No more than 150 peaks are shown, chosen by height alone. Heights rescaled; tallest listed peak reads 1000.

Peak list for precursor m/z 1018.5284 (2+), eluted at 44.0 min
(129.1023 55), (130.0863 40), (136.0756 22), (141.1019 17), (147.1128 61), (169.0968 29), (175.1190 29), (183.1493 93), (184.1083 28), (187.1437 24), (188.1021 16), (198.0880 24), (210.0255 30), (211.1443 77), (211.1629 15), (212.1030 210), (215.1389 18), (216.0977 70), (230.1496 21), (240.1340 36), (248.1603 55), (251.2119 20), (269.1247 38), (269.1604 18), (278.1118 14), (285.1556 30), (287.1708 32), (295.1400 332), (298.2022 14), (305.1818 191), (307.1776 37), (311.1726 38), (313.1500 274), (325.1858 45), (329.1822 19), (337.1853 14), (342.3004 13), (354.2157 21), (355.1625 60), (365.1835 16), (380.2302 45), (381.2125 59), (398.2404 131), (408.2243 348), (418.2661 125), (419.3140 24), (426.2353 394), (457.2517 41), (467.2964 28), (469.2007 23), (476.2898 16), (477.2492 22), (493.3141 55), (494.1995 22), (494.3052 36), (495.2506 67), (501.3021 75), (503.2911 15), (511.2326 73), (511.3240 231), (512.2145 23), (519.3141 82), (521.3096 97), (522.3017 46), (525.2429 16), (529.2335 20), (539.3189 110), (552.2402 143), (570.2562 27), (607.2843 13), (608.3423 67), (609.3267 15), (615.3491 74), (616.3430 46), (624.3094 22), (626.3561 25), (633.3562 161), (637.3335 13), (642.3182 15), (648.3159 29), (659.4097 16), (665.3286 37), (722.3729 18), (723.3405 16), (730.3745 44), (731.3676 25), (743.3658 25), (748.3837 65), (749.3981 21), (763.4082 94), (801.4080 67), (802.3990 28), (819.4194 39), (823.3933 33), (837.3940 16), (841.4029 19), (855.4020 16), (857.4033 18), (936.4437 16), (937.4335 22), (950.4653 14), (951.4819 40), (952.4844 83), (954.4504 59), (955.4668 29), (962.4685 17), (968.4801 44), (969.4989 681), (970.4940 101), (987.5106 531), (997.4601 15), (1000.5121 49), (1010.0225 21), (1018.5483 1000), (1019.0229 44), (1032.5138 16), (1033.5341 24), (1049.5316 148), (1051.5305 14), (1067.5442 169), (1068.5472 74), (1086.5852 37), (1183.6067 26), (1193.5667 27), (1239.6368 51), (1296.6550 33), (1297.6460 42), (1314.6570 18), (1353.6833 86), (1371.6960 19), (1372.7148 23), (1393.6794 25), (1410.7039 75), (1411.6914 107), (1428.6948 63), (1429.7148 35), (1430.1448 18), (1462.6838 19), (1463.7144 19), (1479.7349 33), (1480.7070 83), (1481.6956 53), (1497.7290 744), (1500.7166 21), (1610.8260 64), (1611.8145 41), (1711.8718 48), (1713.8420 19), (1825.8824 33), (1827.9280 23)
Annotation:
m/z 147.1128: y1 +K
m/z 248.1603: y2 +T
m/z 305.1818: y3 +G
m/z 418.2661: y4 +L
m/z 519.3141: y5 +T
m/z 633.3562: y6 +N
m/z 730.3745: y7 +D[Dehydrated]
m/z 801.4080: y8 +A
m/z 969.4989: y10 +PA
m/z 1239.6368: y13 +GNV
m/z 1296.6550: y14 +G
m/z 1353.6833: y15 +G
m/z 1410.7039: y16 +G
m/z 1497.7290: y17 +S
m/z 1610.8260: y18 +L
m/z 1711.8718: y19 +T
m/z 211.1443: b2 +LP
m/z 325.1858: b3 +N
m/z 426.2353: b4 +T
m/z 539.3189: b5 +L
m/z 626.3561: b6 +S
m/z 968.4801: b11
m/z 1067.5442: b12 +V
m/z 129.1023: y1-H2O
m/z 130.0863: y1-NH3
m/z 230.1496: y2-H2O
m/z 287.1708: y3-H2O
m/z 501.3021: y5-H2O
m/z 615.3491: y6-H2O
m/z 951.4819: y10-H2O
m/z 1393.6794: y16-NH3
m/z 1480.7070: y17-NH3
m/z 307.1776: b3-H2O
m/z 408.2243: b4-H2O
m/z 521.3096: b5-H2O
m/z 608.3423: b6-H2O
m/z 609.3267: b6-NH3
m/z 950.4653: b11-H2O
m/z 1049.5316: b12-H2O
m/z 1500.7166: b17-NH3
m/z 1713.8420: b19-H2O
m/z 183.1493: a2
m/z 398.2404: a4
m/z 511.3240: a5
m/z 141.1019: internal PA-CO
m/z 169.0968: internal PA
m/z 184.1083: internal PN-CO
m/z 187.1437: internal TL-CO
m/z 188.1021: internal NT-CO
m/z 198.0880: internal NT-H2O
m/z 212.1030: internal PN
m/z 215.1389: internal TL
m/z 216.0977: internal NT
m/z 240.1340: internal PAA
m/z 295.1400: internal PNT-H2O
m/z 311.1726: internal NVP
m/z 313.1500: internal PNT
m/z 329.1822: internal NTL
m/z 552.2402: internal PAAD[Dehydrated]NT
m/z 970.4940: y10 isotope
m/z 1068.5472: b12 isotope
Proposed peptide: LPNTLSGGGGNVPAAD[Dehydrated]NTLGTK - 30%
Precursor neutral mass: 2035.042 Da

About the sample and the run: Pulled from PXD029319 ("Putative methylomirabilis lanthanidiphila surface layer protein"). Sample source (organism): Candidatus Methylomirabilis lanthanidiphila. Sample details: material: enriched S-layer patches from bioreactor enrichment culture; medium: nitrite mineral medium with methane; extract: S-layer enrichment (SDS boiling, ultracentrifugation). Proteins were digested with trypsin. Analysis was carried out on Q Exactive.